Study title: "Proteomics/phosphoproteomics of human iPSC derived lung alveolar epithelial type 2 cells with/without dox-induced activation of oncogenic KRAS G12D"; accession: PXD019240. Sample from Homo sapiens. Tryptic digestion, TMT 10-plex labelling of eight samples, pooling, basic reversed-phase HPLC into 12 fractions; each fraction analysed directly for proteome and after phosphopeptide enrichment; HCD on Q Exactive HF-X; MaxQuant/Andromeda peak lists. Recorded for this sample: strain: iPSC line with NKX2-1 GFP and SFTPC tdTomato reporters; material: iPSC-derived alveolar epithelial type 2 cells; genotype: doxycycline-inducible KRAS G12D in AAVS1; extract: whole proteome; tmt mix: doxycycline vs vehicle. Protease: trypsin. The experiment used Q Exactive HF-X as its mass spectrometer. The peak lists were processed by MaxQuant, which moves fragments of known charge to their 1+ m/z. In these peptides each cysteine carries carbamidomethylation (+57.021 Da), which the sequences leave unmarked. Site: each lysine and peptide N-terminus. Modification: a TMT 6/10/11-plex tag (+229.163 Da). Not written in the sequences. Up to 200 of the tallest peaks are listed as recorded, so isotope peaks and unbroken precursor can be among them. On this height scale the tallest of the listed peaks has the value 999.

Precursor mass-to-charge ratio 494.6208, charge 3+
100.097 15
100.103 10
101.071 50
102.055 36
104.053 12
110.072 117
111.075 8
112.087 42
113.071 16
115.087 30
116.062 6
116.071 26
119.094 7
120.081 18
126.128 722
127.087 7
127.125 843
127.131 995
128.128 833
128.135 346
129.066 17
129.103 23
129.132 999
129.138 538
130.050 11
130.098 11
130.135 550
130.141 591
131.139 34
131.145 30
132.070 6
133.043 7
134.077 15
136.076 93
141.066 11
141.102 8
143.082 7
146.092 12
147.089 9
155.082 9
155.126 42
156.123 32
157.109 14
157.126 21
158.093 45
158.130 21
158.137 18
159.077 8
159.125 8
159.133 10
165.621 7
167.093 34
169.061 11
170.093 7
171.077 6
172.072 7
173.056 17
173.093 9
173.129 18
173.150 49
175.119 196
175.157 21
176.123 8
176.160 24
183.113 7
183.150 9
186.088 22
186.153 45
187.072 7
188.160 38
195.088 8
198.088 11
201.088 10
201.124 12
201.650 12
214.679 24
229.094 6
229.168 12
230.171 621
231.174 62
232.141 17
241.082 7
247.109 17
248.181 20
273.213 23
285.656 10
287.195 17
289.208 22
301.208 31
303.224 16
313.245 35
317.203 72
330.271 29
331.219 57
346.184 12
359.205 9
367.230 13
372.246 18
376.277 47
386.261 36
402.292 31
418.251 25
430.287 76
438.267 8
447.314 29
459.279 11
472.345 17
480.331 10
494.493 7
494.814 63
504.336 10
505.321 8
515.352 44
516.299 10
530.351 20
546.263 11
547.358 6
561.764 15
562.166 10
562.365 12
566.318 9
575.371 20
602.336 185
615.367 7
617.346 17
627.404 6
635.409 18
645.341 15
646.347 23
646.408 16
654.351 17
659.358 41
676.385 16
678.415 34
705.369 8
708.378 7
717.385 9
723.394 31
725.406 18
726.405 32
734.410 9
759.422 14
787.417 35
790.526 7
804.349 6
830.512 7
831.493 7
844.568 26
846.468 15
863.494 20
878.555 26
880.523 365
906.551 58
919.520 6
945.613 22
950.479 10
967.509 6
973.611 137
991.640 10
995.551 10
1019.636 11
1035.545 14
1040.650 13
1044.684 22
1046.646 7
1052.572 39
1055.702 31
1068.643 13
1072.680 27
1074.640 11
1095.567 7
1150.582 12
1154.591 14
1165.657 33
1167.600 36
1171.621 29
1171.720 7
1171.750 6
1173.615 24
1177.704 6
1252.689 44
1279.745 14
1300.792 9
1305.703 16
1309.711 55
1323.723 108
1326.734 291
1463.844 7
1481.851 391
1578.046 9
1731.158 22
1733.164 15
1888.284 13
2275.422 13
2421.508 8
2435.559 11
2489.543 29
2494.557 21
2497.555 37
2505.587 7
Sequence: SIGDGQYKR
Match probability: 0.99
Runners-up: none
Mods: only the fixed ones
Formula: C59[13C]8H110N16[15N]2O19
Error: +0.1 ppm
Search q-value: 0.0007
Observed mass: 1480.841 Da
Peak identities: 101.071 is imm. Q, 112.087 is imm. R-NH3, 126.128 is reporter, 127.125 is reporter, 127.131 is reporter, 128.128 is reporter, 128.135 is reporter, 129.132 is reporter, 129.138 is reporter, 130.135 is reporter, 130.141 is reporter, 131.139 is reporter, 131.145 is reporter, 136.076 is imm. Y, 157.109 is y1-H2O, 158.093 is y1-NH3, 175.119 is y1, 176.123 is y1 isotope, 230.171 is whole tag, 231.174 is whole tag isotope, 289.208 is a1, 317.203 is b1, 402.292 is a2, 430.287 is b2, 515.352 is y2-NH3, 602.336 is b4, 659.358 is b5, 678.415 is y3-NH3, 759.422 is a6, 787.417 is b6, 863.494 is y5-NH3, 880.523 is y5, 950.479 is b7, 995.551 is y6, 1035.545 is y7-NH3, 1052.572 is y7, 1165.657 is y8, 1481.851 is prec